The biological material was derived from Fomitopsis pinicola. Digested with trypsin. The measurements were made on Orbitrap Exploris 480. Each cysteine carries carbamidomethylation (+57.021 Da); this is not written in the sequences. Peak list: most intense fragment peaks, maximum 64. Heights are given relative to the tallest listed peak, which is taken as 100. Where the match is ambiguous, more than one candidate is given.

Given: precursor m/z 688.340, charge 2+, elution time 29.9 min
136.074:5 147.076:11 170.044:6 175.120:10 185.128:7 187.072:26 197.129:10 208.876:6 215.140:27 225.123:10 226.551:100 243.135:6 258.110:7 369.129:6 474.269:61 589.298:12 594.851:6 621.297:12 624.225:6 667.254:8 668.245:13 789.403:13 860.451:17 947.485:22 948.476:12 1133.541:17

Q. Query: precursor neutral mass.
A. 1374.665 Da, calculated as (m/z − 1.00728) × 2.

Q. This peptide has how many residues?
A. 13 residues.

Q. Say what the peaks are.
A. [(175.120, "y1 +R"), (474.269, "y4 +PTT"), (589.298, "y5 +D"), (860.451, "y8 +ATV"), (947.485, "y9 +S"), (1133.541, "y11 +GE"), (243.135, "b2 +EL"), (225.123, "b2-18"), (215.140, "a2"), (187.072, "int GE")]

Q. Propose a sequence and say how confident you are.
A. ELGESATVDPTTR
Probability: 99%

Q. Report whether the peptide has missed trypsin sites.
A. None were missed.

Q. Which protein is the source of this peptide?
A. Glutathione synthetase (FOMPIDRAFT_1062658, S8F109, Fomitopsis schrenkii), residues 256 to 268.

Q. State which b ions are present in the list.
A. b2.

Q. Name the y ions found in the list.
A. y1, y4, y5, y8, y9 and y11.